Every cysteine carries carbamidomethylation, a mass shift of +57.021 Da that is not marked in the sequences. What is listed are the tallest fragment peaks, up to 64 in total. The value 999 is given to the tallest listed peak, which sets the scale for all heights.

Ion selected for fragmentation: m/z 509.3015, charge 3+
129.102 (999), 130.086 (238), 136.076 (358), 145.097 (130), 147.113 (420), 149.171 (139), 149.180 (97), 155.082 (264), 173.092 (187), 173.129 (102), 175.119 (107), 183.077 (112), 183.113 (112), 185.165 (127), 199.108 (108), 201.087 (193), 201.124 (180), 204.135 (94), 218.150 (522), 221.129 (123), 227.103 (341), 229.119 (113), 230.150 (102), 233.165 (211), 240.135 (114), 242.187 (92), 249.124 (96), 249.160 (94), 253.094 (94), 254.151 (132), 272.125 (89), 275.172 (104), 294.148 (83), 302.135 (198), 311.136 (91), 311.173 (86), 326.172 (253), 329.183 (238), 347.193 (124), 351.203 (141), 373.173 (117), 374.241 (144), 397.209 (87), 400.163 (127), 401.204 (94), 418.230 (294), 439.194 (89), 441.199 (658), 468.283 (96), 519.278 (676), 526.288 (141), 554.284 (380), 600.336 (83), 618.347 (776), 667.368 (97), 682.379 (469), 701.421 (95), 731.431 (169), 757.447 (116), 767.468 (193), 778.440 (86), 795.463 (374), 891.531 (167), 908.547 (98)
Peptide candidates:
* KLPEVDLIVTAEAK, 99%
Elemental formula: C69H120N16O22
Calculated mass: 1524.8763 Da
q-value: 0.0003
Protein match: Phosphoribosyl transferase domain protein (HMPREF0397_0144, D5RAA9)
Species: Fusobacterium nucleatum
Precursor neutral mass: 1524.883 Da
Stretches of unproven order: K1-L2, P3-E4, V5-D6
Assignments: 129.102: y(1)-H2O, 618.347: y(6), 519.278: y(5), 441.199: internal PEVD, 218.150: y(2), 682.379: b(6), 147.113: y(1), 554.284: internal PEVDL, 795.463: b(7), 227.103: internal PE, 418.230: y(4), 155.082: internal TA-H2O, 326.172: internal PEV, 130.086: y(1)-NH3, 329.183: y(3)-H2O, 302.135: internal TAE, 201.087: internal AE, 767.468: a(7), 173.092: internal TA, 201.124: y(2)-NH3, 731.431: y(7), 145.097: internal TA-CO, 347.193: y(3), 373.173: internal TAEA, 229.119: internal EV, 183.077: internal AE-H2O, 199.108: internal PE-CO, 275.172: b(5)-H2O^2, 908.547: b(8), 667.368: internal PEVDLI, 468.283: b(4), 401.204: y(4)-NH3, 242.187: b(2), 272.125: internal AEA, 778.440: b(7)-NH3, 600.336: y(6)-H2O

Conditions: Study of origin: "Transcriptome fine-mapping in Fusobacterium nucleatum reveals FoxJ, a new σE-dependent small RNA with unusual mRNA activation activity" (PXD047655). Sample origin: Fusobacterium nucleatum subsp. nucleatum ATCC 23726. Sample details: strain: ATCC 23726; material: cells; genome: NZ_CP028109.1. Digestion of the proteins employed trypsin. Acquisition: HCD on Orbitrap Fusion.